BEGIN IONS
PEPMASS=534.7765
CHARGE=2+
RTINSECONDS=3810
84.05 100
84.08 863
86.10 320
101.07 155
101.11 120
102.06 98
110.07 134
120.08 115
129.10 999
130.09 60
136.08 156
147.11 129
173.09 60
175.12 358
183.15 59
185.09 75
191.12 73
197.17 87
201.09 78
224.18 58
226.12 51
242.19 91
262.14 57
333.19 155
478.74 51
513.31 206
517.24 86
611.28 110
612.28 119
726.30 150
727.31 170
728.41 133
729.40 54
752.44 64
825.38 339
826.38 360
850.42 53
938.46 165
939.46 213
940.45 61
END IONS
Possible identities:
1. DPQSQPQLR, 90%
Formula: C44H73N15O16
Monoisotopic mass: 1067.5360 Da
Explained intensity: 20%
Bond coverage: 3 of 8
Observed mass: 1067.538 Da
Order not fixed by the main ion series: D1-Q3, S4-Q5, P6-L8
Ions assigned: y1+ = 175.12; y4+ = 513.31; y6+ = 728.41; a2+ = 185.09; imm(Q-NH3) = 84.05; imm(L/I) = 86.10; imm(Q) = 101.07

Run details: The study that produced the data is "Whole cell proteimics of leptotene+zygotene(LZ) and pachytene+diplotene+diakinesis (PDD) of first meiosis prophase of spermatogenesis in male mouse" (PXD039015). The sample analysed here came from Mus musculus. FACS-sorted germ cells lysed in 5% SDS, reduced, alkylated, trypsin digested on S-Trap, StageTip desalted; nanoLC C18 120-min gradient, Q Exactive Plus data-dependent HCD top15, label-free quantification. Cleaved with trypsin. Fragmentation was carried out by HCD, with Q Exactive Plus as the instrument.